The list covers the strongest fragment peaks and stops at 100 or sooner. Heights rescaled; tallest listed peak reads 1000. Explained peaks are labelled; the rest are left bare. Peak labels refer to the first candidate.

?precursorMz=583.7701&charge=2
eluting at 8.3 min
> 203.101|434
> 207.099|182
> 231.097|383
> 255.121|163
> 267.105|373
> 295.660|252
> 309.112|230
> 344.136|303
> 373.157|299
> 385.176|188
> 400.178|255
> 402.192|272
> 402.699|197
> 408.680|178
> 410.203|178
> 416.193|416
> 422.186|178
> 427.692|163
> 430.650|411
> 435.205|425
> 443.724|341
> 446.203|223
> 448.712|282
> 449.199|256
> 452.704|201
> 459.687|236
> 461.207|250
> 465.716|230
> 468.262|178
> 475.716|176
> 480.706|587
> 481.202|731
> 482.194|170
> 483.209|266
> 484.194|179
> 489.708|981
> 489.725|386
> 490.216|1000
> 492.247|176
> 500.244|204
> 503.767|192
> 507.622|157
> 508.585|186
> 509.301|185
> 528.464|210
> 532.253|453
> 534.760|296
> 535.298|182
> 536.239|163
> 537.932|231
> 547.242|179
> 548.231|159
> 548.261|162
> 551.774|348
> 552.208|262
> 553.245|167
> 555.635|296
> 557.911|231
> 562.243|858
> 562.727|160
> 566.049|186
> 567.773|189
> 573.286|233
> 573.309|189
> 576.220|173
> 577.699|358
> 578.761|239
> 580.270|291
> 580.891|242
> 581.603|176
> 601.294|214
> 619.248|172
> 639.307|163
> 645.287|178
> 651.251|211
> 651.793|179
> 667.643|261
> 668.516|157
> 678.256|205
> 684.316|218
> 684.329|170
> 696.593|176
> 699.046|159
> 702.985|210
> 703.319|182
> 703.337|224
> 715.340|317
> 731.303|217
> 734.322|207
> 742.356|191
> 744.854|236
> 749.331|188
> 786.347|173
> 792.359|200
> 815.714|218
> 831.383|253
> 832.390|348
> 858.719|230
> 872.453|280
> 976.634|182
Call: unassigned

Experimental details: MS/MS acquired on timsTOF Pro.